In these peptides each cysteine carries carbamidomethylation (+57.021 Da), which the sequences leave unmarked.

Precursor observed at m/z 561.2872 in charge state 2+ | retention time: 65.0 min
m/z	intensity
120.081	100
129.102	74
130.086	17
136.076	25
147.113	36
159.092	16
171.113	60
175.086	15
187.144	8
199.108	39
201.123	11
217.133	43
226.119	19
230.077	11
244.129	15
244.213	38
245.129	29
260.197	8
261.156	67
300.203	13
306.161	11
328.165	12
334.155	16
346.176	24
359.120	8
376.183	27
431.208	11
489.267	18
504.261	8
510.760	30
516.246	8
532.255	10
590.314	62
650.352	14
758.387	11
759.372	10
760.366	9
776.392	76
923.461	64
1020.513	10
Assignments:
m/z 147.113: y1
m/z 261.156: y2
m/z 376.183: y3
m/z 489.267: y4
m/z 590.314: y5
m/z 776.392: y6
m/z 923.461: y7
m/z 1020.513: y8
m/z 510.760: y8(2+)
m/z 199.108: b2
m/z 346.176: b3
m/z 532.255: b4
m/z 129.102: y1-18
m/z 130.086: y1-17
m/z 244.129: y2-17
m/z 758.387: y6-18
m/z 759.372: y6-17
m/z 328.165: b3-18
m/z 171.113: a2
m/z 504.261: a4
m/z 217.133: internal PF-28
m/z 230.077: internal DN
m/z 245.129: internal PF
m/z 306.161: internal FW-28
m/z 334.155: internal FW
m/z 431.208: internal PFW
m/z 516.246: internal WTLD
m/z 760.366: internal PFWTLD
m/z 120.081: immonium F
m/z 159.092: immonium W
Likeliest peptide: TPFWTLDNK (prob. 0.99)
Formula: C53H76N12O15; Theoretical neutral mass: 1120.5553 Da; Precursor mass error: +4.0 ppm; Bonds covered: 8 of 8; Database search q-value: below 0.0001; Protein's organism: Entamoeba histolytica; Measured neutral mass: 1120.560 Da; Residues the ladder does not order: none

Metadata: Derived from Entamoeba histolytica HM-1:IMSS. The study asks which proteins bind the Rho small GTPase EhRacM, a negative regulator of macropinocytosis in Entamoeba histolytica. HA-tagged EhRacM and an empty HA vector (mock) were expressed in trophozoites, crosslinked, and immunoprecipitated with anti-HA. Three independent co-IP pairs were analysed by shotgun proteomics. The sample: strain: HM-1:IMSS; material: trophozoites; genotype: HA-EhRacM overexpression; treatment: DSP crosslinking; medium: BIS medium; extract: anti-HA co-immunoprecipitation eluate. Cleaved with trypsin. Mass spectrometer used: Orbitrap Fusion Lumos.